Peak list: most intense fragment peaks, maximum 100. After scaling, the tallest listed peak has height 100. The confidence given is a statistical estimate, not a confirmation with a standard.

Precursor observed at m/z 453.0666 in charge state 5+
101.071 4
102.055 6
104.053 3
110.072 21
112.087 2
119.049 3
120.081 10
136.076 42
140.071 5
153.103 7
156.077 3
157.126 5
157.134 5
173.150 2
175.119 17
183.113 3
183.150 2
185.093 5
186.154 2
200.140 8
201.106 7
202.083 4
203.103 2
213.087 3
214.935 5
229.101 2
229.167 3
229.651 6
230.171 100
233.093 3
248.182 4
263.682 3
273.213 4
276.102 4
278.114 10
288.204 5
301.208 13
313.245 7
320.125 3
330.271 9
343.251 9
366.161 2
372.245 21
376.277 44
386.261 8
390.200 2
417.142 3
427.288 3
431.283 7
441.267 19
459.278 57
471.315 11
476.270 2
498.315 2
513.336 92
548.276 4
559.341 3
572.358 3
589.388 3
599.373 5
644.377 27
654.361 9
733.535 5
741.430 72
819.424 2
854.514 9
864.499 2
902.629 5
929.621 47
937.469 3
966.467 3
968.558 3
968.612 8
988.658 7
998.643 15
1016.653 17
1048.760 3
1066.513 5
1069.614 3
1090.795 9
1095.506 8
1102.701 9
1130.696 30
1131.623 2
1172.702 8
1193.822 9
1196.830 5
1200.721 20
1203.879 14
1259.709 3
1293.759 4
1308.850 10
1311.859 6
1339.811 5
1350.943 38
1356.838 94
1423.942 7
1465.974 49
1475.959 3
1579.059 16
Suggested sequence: [+229.1629]-AASLK[+229.1629]SNYNLPMHK[+229.1629]
Probability correct: 99%
Mods: a TMT 6/10/11-plex tag on the N-terminus, a TMT 6/10/11-plex tag on K5 and a TMT 6/10/11-plex tag on K14 | Elemental formula: C93[13C]12H172N23[15N]3O26S | Monoisotopic mass: 2260.2970 Da | Precursor error: -0.2 ppm | Share of listed intensity explained: 56% | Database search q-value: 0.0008 | Taxon: Homo sapiens | Observed mass: 2260.297 Da | Residues whose order the peaks leave open: none
Peak identities: 376.277 y1+ +K[+229.1629], 513.336 y2+ +H, 644.377 y3+ +M, 741.430 y4+ +P, 854.514 y5+ +L, 968.558 y6+ +N, 1131.623 y7+ +Y, 301.208 b1+ +[+229.1629]-A, 372.245 b2+ +A, 459.278 b3+ +S, 572.358 b4+ +L, 929.621 b5+ +K[+229.1629], 1016.653 b6+ +S, 1130.696 b7+ +N, 1293.759 b8+ +Y, 476.270 y6-NH3++, 441.267 b3-H2O+, 998.643 b6-H2O+, 273.213 a1+, 431.283 a3+, 988.658 a6+, 1102.701 a7+, 201.106 int PM-CO, 202.083 int SN, 229.101 int PM, 278.114 int NY, 366.161 int PMH, 559.341 int K[+229.1629]SN, 104.053 M immonium, 110.072 H immonium, 136.076 Y immonium, 230.171 tag ion

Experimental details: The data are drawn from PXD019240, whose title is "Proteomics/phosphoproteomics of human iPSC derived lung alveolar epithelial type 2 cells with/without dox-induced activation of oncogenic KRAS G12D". Sample: Homo sapiens. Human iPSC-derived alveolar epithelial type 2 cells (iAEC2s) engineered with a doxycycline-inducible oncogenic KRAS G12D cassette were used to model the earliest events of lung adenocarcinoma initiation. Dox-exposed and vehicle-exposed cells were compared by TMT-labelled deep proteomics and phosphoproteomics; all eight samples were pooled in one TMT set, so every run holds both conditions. Experimental condition: strain: iPSC line with NKX2-1 GFP and SFTPC tdTomato reporters; material: iPSC-derived alveolar epithelial type 2 cells; genotype: doxycycline-inducible KRAS G12D in AAVS1; extract: whole proteome; tmt mix: doxycycline vs vehicle. Proteolysis: trypsin. Instrument | Q Exactive HF-X. Peaks come from MaxQuant's processed lists, in which most multiply charged fragments are given as 1+.